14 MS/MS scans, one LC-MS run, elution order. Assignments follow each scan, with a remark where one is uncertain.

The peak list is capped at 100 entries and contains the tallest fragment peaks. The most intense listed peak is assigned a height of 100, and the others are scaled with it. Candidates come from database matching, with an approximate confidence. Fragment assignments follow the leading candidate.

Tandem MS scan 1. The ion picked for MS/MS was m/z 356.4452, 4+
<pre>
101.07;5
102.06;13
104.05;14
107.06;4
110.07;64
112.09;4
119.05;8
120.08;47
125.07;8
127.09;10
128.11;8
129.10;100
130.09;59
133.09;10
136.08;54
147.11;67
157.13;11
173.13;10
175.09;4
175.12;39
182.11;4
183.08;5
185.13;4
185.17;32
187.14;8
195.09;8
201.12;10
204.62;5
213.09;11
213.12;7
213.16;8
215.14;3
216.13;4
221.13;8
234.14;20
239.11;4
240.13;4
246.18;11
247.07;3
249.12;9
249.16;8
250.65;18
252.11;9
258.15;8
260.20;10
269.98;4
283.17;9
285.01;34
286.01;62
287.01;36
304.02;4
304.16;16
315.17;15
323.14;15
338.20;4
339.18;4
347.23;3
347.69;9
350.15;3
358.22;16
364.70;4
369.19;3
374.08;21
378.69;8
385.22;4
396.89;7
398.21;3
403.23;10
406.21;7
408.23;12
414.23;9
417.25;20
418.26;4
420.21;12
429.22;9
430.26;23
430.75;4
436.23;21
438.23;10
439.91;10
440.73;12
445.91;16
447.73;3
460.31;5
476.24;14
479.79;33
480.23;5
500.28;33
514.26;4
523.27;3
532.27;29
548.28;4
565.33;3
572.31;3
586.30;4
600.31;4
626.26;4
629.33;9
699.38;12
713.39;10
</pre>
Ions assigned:
ion	m/z
y(1) +K	147.11
y(2) +S	234.14
y(3) +L	347.23
y(4) +A	418.26
y(5) +F	565.33
y(5)++	283.17
b(4)	548.28
b(6)++ +AH	378.69
b(7)++ +T	429.22
y(1)-H2O	129.10
y(1)-NH3	130.09
y(2)-H2O	216.13
y(4)-NH3++	201.12
b(7)-H2O++	420.21
b(10)-NH3++	586.30
b(11)-H2O++	629.33
a(2)	249.16
internal IRD	385.22
Imm-H	110.07
Imm-R-NH3	112.09
Imm-F	120.08
Imm-Y	136.08
ID: YIRDAHTFALSK isolated at M+1, probability 99%
Mods: none | Molecular formula: C65H100N18O18 | Share of listed intensity explained: 36%

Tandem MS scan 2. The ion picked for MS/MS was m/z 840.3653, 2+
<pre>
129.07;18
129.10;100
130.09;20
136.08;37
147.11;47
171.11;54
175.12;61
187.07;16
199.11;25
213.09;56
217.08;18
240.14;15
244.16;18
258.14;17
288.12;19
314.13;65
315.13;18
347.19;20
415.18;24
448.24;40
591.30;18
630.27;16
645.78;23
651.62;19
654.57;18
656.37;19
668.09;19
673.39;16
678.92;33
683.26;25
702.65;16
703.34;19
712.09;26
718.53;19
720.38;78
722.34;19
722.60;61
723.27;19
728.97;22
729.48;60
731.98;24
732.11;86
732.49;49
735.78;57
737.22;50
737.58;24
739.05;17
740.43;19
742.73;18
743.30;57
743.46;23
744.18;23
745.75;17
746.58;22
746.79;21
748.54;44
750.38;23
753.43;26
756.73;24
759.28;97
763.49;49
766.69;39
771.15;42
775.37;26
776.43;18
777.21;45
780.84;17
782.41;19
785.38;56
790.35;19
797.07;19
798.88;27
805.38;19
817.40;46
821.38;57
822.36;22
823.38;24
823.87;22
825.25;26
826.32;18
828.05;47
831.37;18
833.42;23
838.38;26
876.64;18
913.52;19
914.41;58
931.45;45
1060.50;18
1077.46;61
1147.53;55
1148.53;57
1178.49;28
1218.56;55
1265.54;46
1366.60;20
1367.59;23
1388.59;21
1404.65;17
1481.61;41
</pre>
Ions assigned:
ion	m/z
y(1) +K	147.11
y(3) +AE	347.19
y(4) +T	448.24
y(5) +E[+14.0157]	591.30
y(8) +YC[+57.0215]Y	1077.46
y(9) +T	1178.49
y(10) +S	1265.54
y(12) +DT	1481.61
b(2) +TP	199.11
b(3) +D	314.13
b(4) +T	415.18
y(1)-H2O	129.10
y(1)-NH3	130.09
y(2)-H2O	258.14
a(2)	171.11
Imm-Y	136.08
ID: TPDTSTYC[+57.0215]YE[+14.0157]TAEK, probability 90%
Mods: carbamidomethylation on C8 and methylation on E10 | Molecular formula: C71H106N16O29S | Share of listed intensity explained: 20% | Protein match: Microtubule-associated protein 1B (MAP1B, P46821) | Organism: Homo sapiens

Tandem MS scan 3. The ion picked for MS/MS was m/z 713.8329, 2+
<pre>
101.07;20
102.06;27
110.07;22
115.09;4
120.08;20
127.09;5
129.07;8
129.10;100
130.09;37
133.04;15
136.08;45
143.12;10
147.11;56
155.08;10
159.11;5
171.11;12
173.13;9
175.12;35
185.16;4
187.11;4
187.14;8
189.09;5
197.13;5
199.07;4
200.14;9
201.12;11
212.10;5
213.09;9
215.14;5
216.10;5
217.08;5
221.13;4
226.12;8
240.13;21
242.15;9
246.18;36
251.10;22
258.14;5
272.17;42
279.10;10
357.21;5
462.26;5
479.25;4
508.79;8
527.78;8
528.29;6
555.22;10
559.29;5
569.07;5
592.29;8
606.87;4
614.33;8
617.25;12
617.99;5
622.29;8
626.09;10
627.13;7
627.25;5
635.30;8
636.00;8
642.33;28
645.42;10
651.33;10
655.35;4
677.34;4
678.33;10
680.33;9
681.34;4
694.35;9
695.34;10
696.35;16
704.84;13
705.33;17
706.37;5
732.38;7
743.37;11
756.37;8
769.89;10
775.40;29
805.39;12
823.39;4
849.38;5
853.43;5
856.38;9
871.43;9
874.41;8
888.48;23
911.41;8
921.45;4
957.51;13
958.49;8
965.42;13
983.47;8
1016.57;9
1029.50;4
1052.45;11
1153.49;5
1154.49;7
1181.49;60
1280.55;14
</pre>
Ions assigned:
ion	m/z
y(1) +K	147.11
y(2) +V	246.18
y(4) +SE	462.26
y(5) +C[+57.0215]	622.29
y(7) +AY	856.38
b(7)	805.39
b(8) +C[+57.0215]	965.42
b(9) +S	1052.45
b(10) +E	1181.49
b(11) +V	1280.55
y(1)-H2O	129.10
y(1)-NH3	130.09
y(3)-H2O	357.21
a(10)	1153.49
parent-H2O++	704.84
parent-NH3++	705.33
Imm-E	102.06
Imm-C(cam)	133.04
Imm-Y	136.08
ID: [+27.9949]-SALRDAYC[+57.0215]SEVK, probability 50%; alternatively S[+27.9949]ALRDAYC[+57.0215]SEVK, probability 20%
Positional isomers that this scan does not fully resolve.

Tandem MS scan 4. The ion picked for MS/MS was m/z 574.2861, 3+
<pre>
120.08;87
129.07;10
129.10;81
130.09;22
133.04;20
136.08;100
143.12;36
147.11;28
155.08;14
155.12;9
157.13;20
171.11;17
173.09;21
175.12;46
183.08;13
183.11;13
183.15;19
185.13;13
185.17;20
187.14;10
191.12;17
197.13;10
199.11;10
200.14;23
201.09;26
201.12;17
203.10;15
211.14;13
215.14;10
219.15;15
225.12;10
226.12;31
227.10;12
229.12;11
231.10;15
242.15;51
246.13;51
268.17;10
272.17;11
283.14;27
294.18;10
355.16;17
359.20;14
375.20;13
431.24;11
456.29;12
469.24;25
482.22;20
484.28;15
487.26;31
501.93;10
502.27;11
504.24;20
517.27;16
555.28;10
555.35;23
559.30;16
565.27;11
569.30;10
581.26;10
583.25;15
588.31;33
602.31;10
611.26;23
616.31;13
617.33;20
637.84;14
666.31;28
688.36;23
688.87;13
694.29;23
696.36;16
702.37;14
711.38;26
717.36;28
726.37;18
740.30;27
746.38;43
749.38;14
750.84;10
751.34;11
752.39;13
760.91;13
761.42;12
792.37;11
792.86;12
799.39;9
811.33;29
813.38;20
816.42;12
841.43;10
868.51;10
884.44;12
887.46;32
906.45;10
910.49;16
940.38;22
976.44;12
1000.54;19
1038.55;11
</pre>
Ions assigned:
ion	m/z
y(1) +R	175.12
y(3) +FC[+57.0215]	482.22
y(4) +E	611.26
y(5) +E	740.30
y(6) +A	811.33
y(7) +E	940.38
y(9)++ +PQ	583.25
b(4)	456.29
b(5) +V	555.35
b(2)-NH3	211.14
Imm-F	120.08
Imm-C(cam)	133.04
ID: VKDIVPQEAEEFC[+57.0215]R isolated at M+1, probability 95%
Mods: carbamidomethylation on C13 | Molecular formula: C74H118N20O25S | Share of listed intensity explained: 17% | Protein match: Teneurin-4 (TENM4, Q6N022) | Organism: Homo sapiens

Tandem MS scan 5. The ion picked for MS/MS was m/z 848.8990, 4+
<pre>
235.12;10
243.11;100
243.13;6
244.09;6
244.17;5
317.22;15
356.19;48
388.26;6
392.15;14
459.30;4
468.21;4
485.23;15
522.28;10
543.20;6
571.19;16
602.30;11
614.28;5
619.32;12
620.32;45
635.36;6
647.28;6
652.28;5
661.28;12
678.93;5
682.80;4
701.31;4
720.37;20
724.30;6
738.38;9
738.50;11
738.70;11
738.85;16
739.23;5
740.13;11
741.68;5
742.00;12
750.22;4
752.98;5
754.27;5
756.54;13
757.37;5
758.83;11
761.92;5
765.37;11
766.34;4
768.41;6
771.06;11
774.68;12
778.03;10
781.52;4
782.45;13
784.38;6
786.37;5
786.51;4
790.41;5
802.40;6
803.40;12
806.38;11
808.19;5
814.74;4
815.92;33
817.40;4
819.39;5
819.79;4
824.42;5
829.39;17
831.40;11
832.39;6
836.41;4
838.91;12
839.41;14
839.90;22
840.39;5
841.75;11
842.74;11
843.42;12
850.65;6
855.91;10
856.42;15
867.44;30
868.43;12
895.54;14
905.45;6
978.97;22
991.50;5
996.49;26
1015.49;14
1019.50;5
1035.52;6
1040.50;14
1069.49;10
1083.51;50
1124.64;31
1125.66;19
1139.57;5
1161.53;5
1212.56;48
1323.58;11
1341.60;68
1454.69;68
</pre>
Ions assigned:
ion	m/z
y(8)++	485.23
y(9) +A	1040.50
y(10) +V	1139.57
y(14)++	806.38
y(15)++ +V	855.91
y(16)++ +V	905.45
y(17)++ +F	978.97
y(18)++ +I	1035.52
b(2) +HP	235.12
b(6)	620.32
b(11)	1161.53
b(12)++ +C[+57.0215]	661.28
b(6)-H2O	602.30
b(12)-H2O++	652.28
b(15)-NH3++	832.39
y(15)++ iso1	856.42
ID: HPVTGQPSQDNC[+57.0215]IFVVNEQTVATM[+15.9949]TSEEKK isolated at M+2, probability 75%; alternatively HPVTGQPSQDN[+0.9840]C[+57.0215]IFVVNEQTVATM[+15.9949]TSEEKK isolated at M+1, probability 10%
Deamidation and a 13C precursor both add about 1 Da.
Protein match: Pleckstrin homology domain-containing family A member 5 (PLEKHA5, Q9HAU0) | Organism: Homo sapiens

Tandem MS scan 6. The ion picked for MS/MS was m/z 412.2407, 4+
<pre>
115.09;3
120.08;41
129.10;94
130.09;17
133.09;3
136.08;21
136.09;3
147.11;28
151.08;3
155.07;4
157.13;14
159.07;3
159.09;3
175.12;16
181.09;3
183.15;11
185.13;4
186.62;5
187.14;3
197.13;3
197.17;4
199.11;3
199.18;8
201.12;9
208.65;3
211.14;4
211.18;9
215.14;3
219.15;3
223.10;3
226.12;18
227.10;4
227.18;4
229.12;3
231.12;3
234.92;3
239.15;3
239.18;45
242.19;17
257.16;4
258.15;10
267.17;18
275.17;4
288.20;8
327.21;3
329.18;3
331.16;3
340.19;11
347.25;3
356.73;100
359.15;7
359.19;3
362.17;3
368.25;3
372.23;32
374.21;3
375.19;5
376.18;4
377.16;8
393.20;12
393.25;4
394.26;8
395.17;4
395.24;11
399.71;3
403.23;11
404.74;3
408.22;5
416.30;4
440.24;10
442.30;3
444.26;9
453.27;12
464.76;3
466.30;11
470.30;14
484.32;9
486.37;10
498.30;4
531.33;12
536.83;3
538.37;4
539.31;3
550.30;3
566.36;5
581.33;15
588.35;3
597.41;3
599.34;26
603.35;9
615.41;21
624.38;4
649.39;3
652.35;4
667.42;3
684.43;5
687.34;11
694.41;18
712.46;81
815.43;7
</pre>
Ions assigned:
ion	m/z
y(1) +K	147.11
y(2) +Q	275.17
y(3) +P	372.23
y(3)++	186.62
y(6) +DEA	687.34
y(7) +K	815.43
y(7)++	408.22
y(8)++ +L	464.76
y(11)++ +FDL	652.35
b(2) +LK	242.19
b(5) +VFD	603.35
b(9)++	536.83
y(1)-H2O	129.10
y(1)-NH3	130.09
y(2)-H2O	257.16
y(2)-NH3	258.15
y(7)-NH3++	399.71
b(8)-H2O++	470.30
internal VFD	362.17
Imm-F	120.08
ID: LKVFDLLKDEAPQK isolated at M+2, probability 99%
Mods: none | Molecular formula: C76H126N18O22 | Share of listed intensity explained: 30% | Protein match: Probable bifunctional dTTP/UTP pyrophosphatase/methyltransferase protein (ASMTL, O95671) | Organism: Homo sapiens

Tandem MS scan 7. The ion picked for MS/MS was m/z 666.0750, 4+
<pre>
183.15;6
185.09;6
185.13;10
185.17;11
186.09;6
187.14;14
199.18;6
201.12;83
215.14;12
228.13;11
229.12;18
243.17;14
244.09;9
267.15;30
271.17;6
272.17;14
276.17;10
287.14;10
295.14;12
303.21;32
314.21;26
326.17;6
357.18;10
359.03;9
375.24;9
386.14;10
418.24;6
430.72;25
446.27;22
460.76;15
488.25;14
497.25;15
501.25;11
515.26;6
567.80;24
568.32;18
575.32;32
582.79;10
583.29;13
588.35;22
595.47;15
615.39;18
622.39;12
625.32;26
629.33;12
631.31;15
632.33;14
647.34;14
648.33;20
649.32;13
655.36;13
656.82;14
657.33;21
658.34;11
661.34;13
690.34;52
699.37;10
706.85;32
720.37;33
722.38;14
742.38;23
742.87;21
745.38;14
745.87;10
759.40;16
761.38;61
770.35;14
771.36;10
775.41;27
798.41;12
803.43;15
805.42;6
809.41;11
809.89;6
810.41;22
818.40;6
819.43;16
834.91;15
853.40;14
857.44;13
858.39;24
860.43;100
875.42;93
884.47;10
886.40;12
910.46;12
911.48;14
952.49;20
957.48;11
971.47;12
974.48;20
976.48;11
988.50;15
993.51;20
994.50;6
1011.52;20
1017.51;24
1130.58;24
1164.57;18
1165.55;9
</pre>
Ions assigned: none
ID: no reliable match

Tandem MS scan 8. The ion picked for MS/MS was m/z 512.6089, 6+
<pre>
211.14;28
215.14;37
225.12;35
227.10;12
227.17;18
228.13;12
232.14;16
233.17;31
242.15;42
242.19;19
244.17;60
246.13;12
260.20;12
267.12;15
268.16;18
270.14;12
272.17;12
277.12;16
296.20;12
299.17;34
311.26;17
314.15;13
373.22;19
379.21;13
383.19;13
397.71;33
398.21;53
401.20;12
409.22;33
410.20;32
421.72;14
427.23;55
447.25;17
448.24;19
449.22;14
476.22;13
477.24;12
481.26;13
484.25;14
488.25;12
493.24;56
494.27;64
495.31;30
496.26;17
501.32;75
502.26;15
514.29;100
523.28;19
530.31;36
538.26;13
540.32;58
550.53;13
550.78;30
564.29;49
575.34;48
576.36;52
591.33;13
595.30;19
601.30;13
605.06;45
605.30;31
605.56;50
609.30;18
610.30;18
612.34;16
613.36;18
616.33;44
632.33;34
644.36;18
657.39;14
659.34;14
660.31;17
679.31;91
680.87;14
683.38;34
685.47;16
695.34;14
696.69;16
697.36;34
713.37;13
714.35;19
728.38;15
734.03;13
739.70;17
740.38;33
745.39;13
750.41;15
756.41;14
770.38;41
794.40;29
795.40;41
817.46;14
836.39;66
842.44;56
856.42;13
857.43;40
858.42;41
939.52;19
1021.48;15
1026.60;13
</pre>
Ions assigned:
ion	m/z
y(4)	501.32
y(6) +ED	745.39
y(7) +P	842.44
y(7)++	421.72
y(17)+++	696.69
y(18)+++ +E	739.70
b(2) +LQ	242.15
b(3) +G	299.17
b(4) +Q	427.23
b(5) +L	540.32
b(2)-NH3	225.12
b(4)-H2O	409.22
b(4)-NH3	410.20
b(5)-NH3	523.28
internal QGQ	314.15
internal AYKN	477.24
ID: LQGQLLSIEHEVEAYKNFKPEDPTRK isolated at M+1, probability 85%; alternatively LQGQLLSIEHEVEAYKN[+0.9840]FKPEDPTRK, probability 5%
Deamidation and a 13C precursor both add about 1 Da.
Mods: none | Molecular formula: C137H217N37O43 | Share of listed intensity explained: 20% | Protein match: Dynamin-3 (DNM3, Q9UQ16) | Organism: Homo sapiens

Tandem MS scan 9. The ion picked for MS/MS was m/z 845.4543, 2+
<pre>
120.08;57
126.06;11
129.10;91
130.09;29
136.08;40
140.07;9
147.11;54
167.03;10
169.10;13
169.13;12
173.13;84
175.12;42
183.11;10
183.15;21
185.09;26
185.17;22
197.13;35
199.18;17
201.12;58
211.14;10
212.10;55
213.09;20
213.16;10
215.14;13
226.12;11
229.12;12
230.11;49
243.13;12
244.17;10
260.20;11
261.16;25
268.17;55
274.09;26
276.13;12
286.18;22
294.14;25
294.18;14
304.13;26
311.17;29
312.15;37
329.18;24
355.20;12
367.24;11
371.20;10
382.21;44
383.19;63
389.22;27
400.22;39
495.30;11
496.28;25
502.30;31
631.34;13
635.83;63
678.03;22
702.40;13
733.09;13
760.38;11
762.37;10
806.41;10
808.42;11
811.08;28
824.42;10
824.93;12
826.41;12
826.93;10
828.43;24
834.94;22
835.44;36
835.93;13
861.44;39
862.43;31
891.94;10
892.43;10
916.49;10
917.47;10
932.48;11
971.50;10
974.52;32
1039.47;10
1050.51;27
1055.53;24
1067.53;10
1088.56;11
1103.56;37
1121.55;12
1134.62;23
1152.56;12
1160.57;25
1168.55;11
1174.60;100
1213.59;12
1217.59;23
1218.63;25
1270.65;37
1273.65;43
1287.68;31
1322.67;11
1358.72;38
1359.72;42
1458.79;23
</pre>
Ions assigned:
ion	m/z
y(1) +K	147.11
y(2) +N	261.16
y(3) +Q	389.22
y(4) +L	502.30
y(5) +E	631.34
y(6) +E	760.38
y(8) +LT	974.52
y(9) +E	1103.56
y(10) +A	1174.60
y(11) +I	1287.68
y(12) +A	1358.72
b(2) +QT	230.11
b(3) +V	329.18
b(4) +A	400.22
y(1)-H2O	129.10
y(1)-NH3	130.09
y(3)-H2O	371.20
y(11)-NH3	1270.65
y(11)-NH3++	635.83
b(2)-H2O	212.10
b(2)-NH3	213.09
b(3)-H2O	311.17
b(3)-NH3	312.15
b(4)-H2O	382.21
b(4)-NH3	383.19
b(5)-H2O	495.30
b(5)-NH3	496.28
parent-H2O++	834.94
parent-NH3++	835.44
internal TV-CO	173.13
internal TV-H2O	183.11
internal LT-H2O	197.13
internal TV	201.12
internal LT	215.14
internal EL	243.13
y(12) iso1	1359.72
ID: QTVAIAELTEELQNK isolated at M+3, probability 99%
Mods: none | Molecular formula: C72H123N19O27 | Share of listed intensity explained: 53% | Protein match: cGMP-dependent protein kinase 2 (PRKG2, Q13237) | Organism: Homo sapiens

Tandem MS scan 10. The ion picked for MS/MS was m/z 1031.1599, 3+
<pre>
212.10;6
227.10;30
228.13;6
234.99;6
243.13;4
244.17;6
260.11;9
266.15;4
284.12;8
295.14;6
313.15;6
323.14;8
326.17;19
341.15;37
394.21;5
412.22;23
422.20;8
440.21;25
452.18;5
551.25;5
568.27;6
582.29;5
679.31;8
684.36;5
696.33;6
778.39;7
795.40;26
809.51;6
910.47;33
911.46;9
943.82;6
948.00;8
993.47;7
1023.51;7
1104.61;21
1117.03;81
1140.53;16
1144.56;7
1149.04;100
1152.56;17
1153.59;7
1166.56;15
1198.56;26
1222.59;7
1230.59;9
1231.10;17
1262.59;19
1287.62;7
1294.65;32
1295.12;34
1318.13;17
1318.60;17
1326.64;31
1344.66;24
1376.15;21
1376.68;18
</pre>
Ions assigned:
ion	m/z
y(5)	679.31
y(19)++	1149.04
y(20)++ +V	1198.56
y(21)++ +Q	1262.59
y(22)++ +Q	1326.64
y(23)++ +V	1376.15
b(3) +GGP	212.10
b(4) +E	341.15
b(5) +V	440.21
b(6) +Q	568.27
b(7) +Q	696.33
b(8) +V	795.40
y(19)-CH4SO++	1117.03
y(19)-NH3++	1140.53
y(20)-CH4SO++	1166.56
y(22)-NH3++	1318.13
b(4)-H2O	323.14
b(5)-H2O	422.20
b(6)-NH3	551.25
a(4)	313.15
a(5)	412.22
internal PE	227.10
internal VQ	228.13
internal GPE	284.12
internal PEV	326.17
internal PEVQQ	582.29
ID: GGPEVQQVPAGERPLWFIC[+57.0215]SGM[+15.9949]GTQW[+31.9898]R, probability 35%

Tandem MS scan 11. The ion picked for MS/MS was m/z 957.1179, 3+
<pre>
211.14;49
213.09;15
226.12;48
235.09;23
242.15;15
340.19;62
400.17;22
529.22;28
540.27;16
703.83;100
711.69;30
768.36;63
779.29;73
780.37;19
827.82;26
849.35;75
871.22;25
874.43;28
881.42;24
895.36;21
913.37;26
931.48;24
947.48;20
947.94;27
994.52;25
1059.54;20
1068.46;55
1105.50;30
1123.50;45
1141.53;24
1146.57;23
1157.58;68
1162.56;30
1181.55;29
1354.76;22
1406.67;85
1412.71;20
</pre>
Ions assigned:
ion	m/z
y(7)	780.37
y(9) +C[+57.0215]Q	1068.46
y(10) +I	1181.55
y(12) +PQ	1406.67
y(12)++	703.83
y(13)++ +E	768.36
b(12)	913.37
b(14) +PI	1123.50
b(12)-H2O	895.36
b(14)-H2O	1105.50
internal PIE	340.19
ID: DGGPEGGGAGSAPIPIEPQIC[+57.0215]QATC[+57.0215]AVMK isolated at M+1, probability 90%
Mods: carbamidomethylation on C21 and carbamidomethylation on C25 | Molecular formula: C119H194N34O42S3 | Share of listed intensity explained: 40% | Protein match: Adenomatous polyposis coli protein 2 (APC2, O95996) | Organism: Homo sapiens

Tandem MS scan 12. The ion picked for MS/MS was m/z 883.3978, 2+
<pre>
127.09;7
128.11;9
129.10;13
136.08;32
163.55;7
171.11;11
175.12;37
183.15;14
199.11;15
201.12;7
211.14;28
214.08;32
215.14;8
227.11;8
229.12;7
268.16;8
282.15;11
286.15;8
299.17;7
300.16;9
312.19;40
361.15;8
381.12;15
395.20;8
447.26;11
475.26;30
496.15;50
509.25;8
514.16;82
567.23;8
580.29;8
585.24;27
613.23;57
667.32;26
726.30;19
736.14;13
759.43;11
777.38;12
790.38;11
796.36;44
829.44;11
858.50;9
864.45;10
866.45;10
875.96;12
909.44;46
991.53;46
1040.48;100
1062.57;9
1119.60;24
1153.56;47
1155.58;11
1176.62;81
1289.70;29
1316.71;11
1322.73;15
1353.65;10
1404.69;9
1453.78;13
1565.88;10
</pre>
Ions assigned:
ion	m/z
y(1) +R	175.12
y(3) +YG	395.20
y(4) +N	509.25
y(5) +A	580.29
y(6) +S	667.32
y(7) +E	796.36
y(8) +I	909.44
y(9) +M	1040.48
y(10) +I	1153.56
b(5)	514.16
b(6) +V	613.23
b(4)-H2O	381.12
b(5)-H2O	496.15
a(6)	585.24
Imm-Y	136.08
ID: C[+39.9949]PGTDVIMIESANYGR, probability 70%

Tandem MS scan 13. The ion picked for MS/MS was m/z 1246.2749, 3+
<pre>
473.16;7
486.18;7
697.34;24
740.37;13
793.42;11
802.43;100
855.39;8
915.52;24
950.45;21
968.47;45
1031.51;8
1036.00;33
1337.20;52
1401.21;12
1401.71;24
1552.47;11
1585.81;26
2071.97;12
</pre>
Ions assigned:
ion	m/z
y(8)	802.43
y(9) +L	915.52
y(16)	1585.81
y(16)++	793.42
y(22)++	1036.00
b(10)	855.39
b(11) +I	968.47
b(11)-H2O	950.45
internal PGGGGC[+57.0215]	486.18
internal PVIEEE	697.34
ID: TLGGAGDDPAIPVIEEEPGGGGC[+57.0215]PGSGLC[+57.0215]VLPSGSVLDK isolated at M+2, probability 60%

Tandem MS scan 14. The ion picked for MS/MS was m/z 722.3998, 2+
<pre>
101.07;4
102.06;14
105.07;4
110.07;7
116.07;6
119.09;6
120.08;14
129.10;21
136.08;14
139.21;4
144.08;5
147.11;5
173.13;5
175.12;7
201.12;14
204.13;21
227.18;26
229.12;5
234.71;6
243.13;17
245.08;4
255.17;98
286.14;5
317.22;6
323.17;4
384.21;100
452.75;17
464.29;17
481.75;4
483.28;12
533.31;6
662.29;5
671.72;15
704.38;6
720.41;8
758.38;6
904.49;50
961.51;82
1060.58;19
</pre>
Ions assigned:
ion	m/z
y(1) +K	147.11
y(2) +G	204.13
y(3) +L	317.22
y(4) +F	464.29
y(7) +GAQ	720.41
y(9) +PS	904.49
y(9)++	452.75
y(10) +G	961.51
y(11) +V	1060.58
b(2) +[+27.9949]-LI	255.17
b(3) +E	384.21
b(4) +V	483.28
y(1)-H2O	129.10
a(2)	227.18
internal EV-CO	201.12
internal EV	229.12
internal IE	243.13
internal EVG	286.14
Imm-Q	101.07
Imm-E	102.06
Imm-F	120.08
ID: [+27.9949]-LIEVGPSGAQFLGK, probability 85%
Mods: formylation on the N-terminus | Molecular formula: C66H106N16O20 | Share of listed intensity explained: 83%

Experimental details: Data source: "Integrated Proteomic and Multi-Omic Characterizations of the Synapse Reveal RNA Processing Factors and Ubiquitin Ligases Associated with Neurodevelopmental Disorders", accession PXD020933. The study's record names Homo sapiens and Mus musculus. The study maps the composition of the excitatory synapse by proteomics of postsynaptic density (PSD) preparations from human iPSC-derived induced neurons and third-trimester fetal human cortex. It also maps the interactors of the neurodevelopmental disorder proteins CUL3 and DDX3X by immunoprecipitation from adult mouse cortex, with IgG as control. The proteins were cleaved with trypsin. Which instrument and fragmentation? Q Exactive and HCD.